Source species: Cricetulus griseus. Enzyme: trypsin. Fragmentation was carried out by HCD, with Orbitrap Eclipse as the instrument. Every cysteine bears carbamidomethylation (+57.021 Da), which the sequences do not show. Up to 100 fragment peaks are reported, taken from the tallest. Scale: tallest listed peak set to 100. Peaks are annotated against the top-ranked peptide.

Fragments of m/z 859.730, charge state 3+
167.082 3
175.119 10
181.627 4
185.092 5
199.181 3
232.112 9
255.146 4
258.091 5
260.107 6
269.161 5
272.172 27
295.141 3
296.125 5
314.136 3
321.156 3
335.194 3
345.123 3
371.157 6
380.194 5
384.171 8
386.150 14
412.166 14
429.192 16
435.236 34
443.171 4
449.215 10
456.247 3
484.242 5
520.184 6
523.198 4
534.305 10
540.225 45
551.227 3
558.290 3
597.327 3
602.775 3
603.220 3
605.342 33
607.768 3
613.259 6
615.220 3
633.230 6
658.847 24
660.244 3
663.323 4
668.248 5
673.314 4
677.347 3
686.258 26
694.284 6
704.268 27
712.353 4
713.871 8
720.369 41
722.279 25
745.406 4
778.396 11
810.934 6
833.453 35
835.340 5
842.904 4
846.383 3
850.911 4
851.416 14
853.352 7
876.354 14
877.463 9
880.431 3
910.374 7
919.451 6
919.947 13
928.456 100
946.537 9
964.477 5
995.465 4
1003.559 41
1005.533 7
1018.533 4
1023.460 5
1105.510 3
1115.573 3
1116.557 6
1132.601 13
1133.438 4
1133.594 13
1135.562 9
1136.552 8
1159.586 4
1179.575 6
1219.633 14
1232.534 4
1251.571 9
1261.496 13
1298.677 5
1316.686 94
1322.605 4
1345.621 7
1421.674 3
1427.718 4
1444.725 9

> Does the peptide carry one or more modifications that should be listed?
No modifications to list.

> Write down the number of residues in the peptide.
Length: 25 residues.

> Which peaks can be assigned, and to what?
| m/z | ion |
|---|---|
| 175.12 | y1 +R |
| 272.17 | y2 +P |
| 435.24 | y3 +Y |
| 534.31 | y4 +V |
| 605.34 | y5 +A |
| 720.37 | y6 +D |
| 833.45 | y7 +L |
| 946.54 | y8 +L |
| 1003.56 | y9 +G |
| 1132.60 | y10 +E |
| 1219.63 | y11 +S |
| 1316.69 | y12 +P |
| 658.85 | y12 2+ |
| 851.42 | y15 2+ +PCQ |
| 928.46 | y17 2+ +PG |
| 722.28 | b8 |
| 876.35 | b10 +PG |
| 1133.44 | b12 +PC |
| 1261.50 | b13 +Q |
| 255.15 | y2-NH3 |
| 1115.57 | y10-NH3 |
| 558.29 | y10-NH3 2+ |
| 1298.68 | y12-H2O |
| 1427.72 | y13-NH3 |
| 713.87 | y13-H2O 2+ |
| 842.90 | y15-NH3 2+ |
| 919.45 | y17-H2O 2+ |
| 919.95 | y17-NH3 2+ |
| 185.09 | b2-H2O |
| 345.12 | b3-H2O |
| 633.23 | b7-H2O |
| 704.27 | b8-H2O |
| 694.28 | a8 |
| 258.09 | int. PC |
| 296.13 | int. PSE-H2O |
| 314.14 | int. PSE |
| 371.16 | int. PSEG |
| 386.15 | int. PCQ |
| 412.17 | int. PGPC |
| 443.17 | int. GPCQ |
| 484.24 | int. PSEGL |
| 540.23 | int. PGPCQ |
| 597.33 | int. PSEGLL |

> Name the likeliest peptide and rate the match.
1. TTCSSGGAPGPCQPSEGLLDAVYPR (secure, 99%)